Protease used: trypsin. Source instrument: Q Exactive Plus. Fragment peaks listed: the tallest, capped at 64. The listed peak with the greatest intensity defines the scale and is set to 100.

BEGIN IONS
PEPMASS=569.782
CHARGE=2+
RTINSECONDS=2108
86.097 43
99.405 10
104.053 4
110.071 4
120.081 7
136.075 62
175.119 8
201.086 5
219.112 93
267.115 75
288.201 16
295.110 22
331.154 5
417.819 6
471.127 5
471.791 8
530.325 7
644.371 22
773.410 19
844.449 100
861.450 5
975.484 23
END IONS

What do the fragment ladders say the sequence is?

Precursor m/z 569.782, charge 2+, neutral mass 1137.549 Da.

In the y series, reading runs from the C-terminus and begins at water plus a proton (19.018):
y1 175.119: +156.101 = R
y2 288.201: +113.082 = L/I
y4 530.325: +242.124 = a mass that would fit E + L/I, or K + N
y5 644.371: +114.046 = N
y6 773.410: +129.039 = E
y7 844.449: +71.039 = A
y8 975.484: +131.035 = M
Gap from the last y ion to MH+: 163.07 = Y

Combined: YMAEN[gap 242.124]LR. These steps give only the mass of each gap. L stands for leucine or isoleucine, which have the same mass.

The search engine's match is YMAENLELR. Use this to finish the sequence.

The gap of 242.124 is LE, calculated 242.127.
Calculated mass 1137.549 Da; observed 1137.549 Da.

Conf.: almost certain
Explained peaks:
- y1+, 175.119
- y2+, 288.201
- y4+, 530.325
- y5+, 644.371
- y6+, 773.410
- y7+, 844.449
- y8+, 975.484
- b2+, 295.110
- a2+, 267.115
- AE internal, 201.086
- imm. L/I, 86.097
- imm. M, 104.053
- imm. Y, 136.075